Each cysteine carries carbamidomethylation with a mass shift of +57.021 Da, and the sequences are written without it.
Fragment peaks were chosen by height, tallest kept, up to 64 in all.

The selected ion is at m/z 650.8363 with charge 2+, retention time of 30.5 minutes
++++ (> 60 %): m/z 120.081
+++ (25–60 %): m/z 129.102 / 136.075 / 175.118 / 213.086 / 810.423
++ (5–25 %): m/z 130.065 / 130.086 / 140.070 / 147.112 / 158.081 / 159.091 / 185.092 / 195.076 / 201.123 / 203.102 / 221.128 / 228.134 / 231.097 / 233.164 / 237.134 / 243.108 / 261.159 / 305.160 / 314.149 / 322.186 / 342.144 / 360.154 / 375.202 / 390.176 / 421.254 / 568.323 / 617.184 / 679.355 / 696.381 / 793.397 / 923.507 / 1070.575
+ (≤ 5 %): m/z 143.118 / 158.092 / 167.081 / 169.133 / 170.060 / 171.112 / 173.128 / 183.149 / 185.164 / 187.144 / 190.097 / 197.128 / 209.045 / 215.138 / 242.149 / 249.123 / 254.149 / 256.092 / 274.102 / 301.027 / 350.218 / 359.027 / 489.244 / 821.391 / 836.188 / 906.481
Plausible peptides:
* ETFLNQFVFR - confident, 99%
Molecular formula: C62H89N15O16 | Calculated monoisotopic mass: 1299.6612 Da | Precursor error: -2.4 ppm | Matched intensity: 60% | Backbone bonds with an ion: 8 of 9 | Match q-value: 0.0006 | Neutral mass: 1299.658 Da | Order not fixed by the main ion series: E1-T2
Fragment ions: {"175.118": "y1", "322.186": "y2", "421.254": "y3", "568.323": "y4", "696.381": "y5", "810.423": "y6", "923.507": "y7", "1070.575": "y8", "231.097": "b2", "158.092": "y1-NH3", "305.160": "y2-NH3", "679.355": "y5-NH3", "793.397": "y6-NH3", "906.481": "y7-NH3", "213.086": "b2-H2O", "360.154": "b3-H2O", "203.102": "a2", "221.128": "internal-TF-CO", "228.134": "internal-LN", "233.164": "internal-FL-CO", "243.108": "internal-NQ", "249.123": "internal-TF", "261.159": "internal-FL", "375.202": "internal-FLN", "390.176": "internal-NQF", "489.244": "internal-NQFV", "120.081": "F immonium"}

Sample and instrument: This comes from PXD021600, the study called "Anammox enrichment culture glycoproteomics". The study covers Candidatus Kuenenia stuttgartensis and Candidatus Brocadia sapporoensis. Experimental condition: material: enrichment culture biomass. The peptides result from digestion with trypsin. Acquisition: HCD on Q Exactive.